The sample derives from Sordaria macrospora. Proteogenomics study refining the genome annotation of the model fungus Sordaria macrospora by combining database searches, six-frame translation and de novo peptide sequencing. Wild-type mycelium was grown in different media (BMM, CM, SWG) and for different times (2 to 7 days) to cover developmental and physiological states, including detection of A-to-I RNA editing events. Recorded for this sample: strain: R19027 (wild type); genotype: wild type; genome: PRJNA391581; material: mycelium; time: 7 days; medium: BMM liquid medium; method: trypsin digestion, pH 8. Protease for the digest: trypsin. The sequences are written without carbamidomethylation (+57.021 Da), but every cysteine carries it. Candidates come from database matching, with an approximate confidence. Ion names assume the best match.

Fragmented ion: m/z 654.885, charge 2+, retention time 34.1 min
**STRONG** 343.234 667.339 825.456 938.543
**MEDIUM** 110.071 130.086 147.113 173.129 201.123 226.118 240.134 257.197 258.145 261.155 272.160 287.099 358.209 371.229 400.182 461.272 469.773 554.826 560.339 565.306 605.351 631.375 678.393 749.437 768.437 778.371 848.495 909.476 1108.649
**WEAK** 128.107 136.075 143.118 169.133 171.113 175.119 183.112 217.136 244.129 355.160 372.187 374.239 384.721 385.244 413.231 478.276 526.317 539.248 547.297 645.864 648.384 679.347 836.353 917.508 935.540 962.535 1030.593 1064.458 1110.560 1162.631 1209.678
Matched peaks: y1 = 147.113 | y2 = 261.155 | y3 = 374.239 | y4 = 461.272 | y5 = 560.339 | y6 = 631.375 | y7 = 768.437 | y7++ = 384.721 | y8 = 825.456 | y8++ = 413.231 | y9 = 938.543 | y9++ = 469.773 | y10++ = 526.317 | y11 = 1108.649 | y11++ = 554.826 | y12++ = 605.351 | b2 = 201.123 | b3 = 258.145 | b4 = 371.229 | b7 = 678.393 | b8 = 749.437 | b9 = 848.495 | b10 = 935.540 | y1-NH3 = 130.086 | y2-NH3 = 244.129 | b2-H2O = 183.112 | b3-H2O = 240.134 | b11-H2O = 1030.593 | a2 = 173.129 | a4 = 343.234 | int(GL-CO) = 143.118 | int(GL) = 171.113 | int(TGL) = 272.160 | int(TGLI) = 385.244 | Imm-H = 110.071
ID: VTGLIGHAVSLNK - very high
Mods: none | Formula: C58H101N17O17 | Monoisotopic mass: 1307.7561 Da | Bonds covered: 12 of 12 | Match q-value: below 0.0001 | Protein match: Protein transport protein SEC23 (SMACR_04008, A0A8S8ZPE0) | Position in protein: 420-432 | Order not shown by the fragments: none